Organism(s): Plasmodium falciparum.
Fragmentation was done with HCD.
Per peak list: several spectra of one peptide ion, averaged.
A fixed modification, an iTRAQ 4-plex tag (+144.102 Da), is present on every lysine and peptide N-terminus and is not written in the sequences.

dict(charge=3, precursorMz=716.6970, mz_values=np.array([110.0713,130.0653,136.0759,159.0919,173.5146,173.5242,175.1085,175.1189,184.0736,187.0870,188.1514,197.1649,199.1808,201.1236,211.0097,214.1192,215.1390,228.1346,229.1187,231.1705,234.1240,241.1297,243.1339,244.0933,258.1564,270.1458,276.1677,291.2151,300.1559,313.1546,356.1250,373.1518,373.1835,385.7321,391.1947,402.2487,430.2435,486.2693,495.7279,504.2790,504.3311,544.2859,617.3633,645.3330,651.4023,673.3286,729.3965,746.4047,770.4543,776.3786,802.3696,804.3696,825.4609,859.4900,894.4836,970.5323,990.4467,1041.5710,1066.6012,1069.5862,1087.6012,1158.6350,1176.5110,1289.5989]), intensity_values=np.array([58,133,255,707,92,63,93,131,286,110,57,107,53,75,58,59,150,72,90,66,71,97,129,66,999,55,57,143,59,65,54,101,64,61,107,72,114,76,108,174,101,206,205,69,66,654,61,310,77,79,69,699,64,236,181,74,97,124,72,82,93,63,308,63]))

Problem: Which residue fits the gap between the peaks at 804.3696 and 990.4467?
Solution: The step is 186.0771; tryptophan (W) has residue mass 186.0793 and matches it.

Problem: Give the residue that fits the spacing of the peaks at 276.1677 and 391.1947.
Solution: Observed difference: 115.0270. Matching residue: aspartate (D). Residue mass: 115.0269.

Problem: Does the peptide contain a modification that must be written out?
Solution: The answer is no.

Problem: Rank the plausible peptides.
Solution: DGLNEMWADLLELIDTR
Confidence: 99%

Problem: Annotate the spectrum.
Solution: 159.09: imm. W, 175.12: y1, 201.12: internal DL-28, 215.14: internal LE-28, 228.13: internal LN, 229.12: internal DL, 243.13: internal LE, 244.09: internal NE, 258.16: y2-18, 276.17: y2, 300.16: internal ADL, 373.15: internal WAD, 373.18: y3-18, 391.19: y3, 402.25: a3, 430.24: b3, 486.27: y4-18, 504.28: y4, 544.29: b4, 617.36: y5, 645.33: a5, 673.33: b5, 746.40: y6, 776.38: a6, 804.37: b6, 859.49: y7, 990.45: b7, 1069.59: y9-18, 1087.60: y9, 1158.64: y10, 1176.51: b9, 1289.60: b10

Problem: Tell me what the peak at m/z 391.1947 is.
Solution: The ion observed at m/z 391.1947 is y3. It represents the last 3 residues (DTR), charge 1+.